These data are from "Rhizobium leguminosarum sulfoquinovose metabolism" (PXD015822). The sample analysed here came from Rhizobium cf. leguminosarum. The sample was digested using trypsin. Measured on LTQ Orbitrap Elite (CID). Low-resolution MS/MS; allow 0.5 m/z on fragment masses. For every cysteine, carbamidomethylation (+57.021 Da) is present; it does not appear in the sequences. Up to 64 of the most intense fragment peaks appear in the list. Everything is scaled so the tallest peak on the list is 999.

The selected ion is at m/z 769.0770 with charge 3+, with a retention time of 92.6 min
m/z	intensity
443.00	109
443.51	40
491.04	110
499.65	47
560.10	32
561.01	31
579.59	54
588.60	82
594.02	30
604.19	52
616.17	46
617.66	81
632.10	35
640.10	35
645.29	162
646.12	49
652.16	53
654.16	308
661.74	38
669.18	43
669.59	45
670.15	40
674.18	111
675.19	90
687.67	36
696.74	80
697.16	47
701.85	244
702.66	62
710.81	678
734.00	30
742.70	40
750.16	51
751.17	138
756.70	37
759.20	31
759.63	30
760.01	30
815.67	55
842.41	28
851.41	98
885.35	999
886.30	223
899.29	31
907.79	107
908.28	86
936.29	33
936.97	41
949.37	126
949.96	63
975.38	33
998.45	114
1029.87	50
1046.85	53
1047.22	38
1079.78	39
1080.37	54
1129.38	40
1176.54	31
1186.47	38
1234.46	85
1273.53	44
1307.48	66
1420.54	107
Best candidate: VGHAGTLDPLASGMLPIALGDATK (0.99)
Modifications: none
Elemental formula: C101H169N27O32S
Error: -2.4 ppm
Matched intensity: 65%
Bonds covered: 11 of 23
Neutral mass: 2304.209 Da
Annotation:
| m/z | ion |
|---|---|
| 491.04 | y5 |
| 604.19 | y6 |
| 675.19 | y7 |
| 885.35 | y9 |
| 998.45 | y10 |
| 499.65 | y10++ |
| 1129.38 | y11 |
| 1186.47 | y12 |
| 1273.53 | y13 |
| 751.17 | b8 |
| 560.10 | b12++ |
| 1176.54 | b13 |
| 588.60 | b13++ |
| 1307.48 | b14 |
| 654.16 | b14++ |
| 1420.54 | b15 |
| 710.81 | b15++ |
| 759.20 | b16++ |
| 851.41 | b18++ |
| 907.79 | b19++ |
| 936.29 | b20++ |
| 645.29 | b14-H2O++ |
| 701.85 | b15-H2O++ |
| 886.30 | y9 isotope |